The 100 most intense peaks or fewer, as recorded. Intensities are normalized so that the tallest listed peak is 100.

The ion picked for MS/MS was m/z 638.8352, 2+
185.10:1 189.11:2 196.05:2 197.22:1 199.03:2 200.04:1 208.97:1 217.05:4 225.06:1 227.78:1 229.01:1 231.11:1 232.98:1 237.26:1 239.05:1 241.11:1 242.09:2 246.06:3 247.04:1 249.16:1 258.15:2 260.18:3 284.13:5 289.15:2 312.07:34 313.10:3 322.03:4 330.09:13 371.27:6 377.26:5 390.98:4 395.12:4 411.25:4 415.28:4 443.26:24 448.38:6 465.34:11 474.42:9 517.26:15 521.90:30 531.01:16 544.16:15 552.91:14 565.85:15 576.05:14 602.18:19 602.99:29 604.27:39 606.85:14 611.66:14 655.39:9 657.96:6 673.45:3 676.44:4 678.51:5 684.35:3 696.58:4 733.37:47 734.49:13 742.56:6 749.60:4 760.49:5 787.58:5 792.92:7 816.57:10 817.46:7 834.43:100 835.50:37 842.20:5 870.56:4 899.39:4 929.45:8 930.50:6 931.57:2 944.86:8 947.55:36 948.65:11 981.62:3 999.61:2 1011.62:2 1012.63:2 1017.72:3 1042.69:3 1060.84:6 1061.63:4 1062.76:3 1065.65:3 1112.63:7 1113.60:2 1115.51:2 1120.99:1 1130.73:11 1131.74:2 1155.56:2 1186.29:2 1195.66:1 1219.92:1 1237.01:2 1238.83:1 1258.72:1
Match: DTLLTESQELK, probability 99%
Mass error: +0.0 ppm; Measured neutral mass: 1275.656 Da; Order taken from the database: D1-T2, Q8-E9
Explained peaks: 834.43 (y7); 733.37 (y6); 604.27 (y5); 835.50 (y7 iso1); 947.55 (y8); 312.07 (b3-H2O); 521.90 (y9-H2O²⁺); 443.26 (b4); 531.01 (y9²⁺); 517.26 (y4); 544.16 (b5); 330.09 (b3); 734.49 (y6 iso1); 948.65 (y8 iso1); 465.34 (y8-H2O²⁺); 1130.73 (b10); 655.39 (b6-H2O); 474.42 (y8²⁺); 929.45 (y8-H2O); 1112.63 (b10-H2O); 371.27 (y3-H2O); 760.49 (b7); 415.28 (a4); 870.56 (b8-H2O); 217.05 (b2); 673.45 (b6); 260.18 (y2); 199.03 (b2-H2O); 1131.74 (b10 iso1); 242.09 (y2-H2O)

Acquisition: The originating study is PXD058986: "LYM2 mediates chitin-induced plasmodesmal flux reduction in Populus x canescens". Material from Populus tremula x Populus alba was analysed. Sample details: strain: INRA 717-1B4; material: leaf; extract: chitin bead affinity pull-down, SDS-PAGE gel slice in-gel tryptic digest. Peptides were produced with trypsin as the protease. Data acquired on LTQ Orbitrap Velos. Fragment m/z values are accurate only to about 0.5.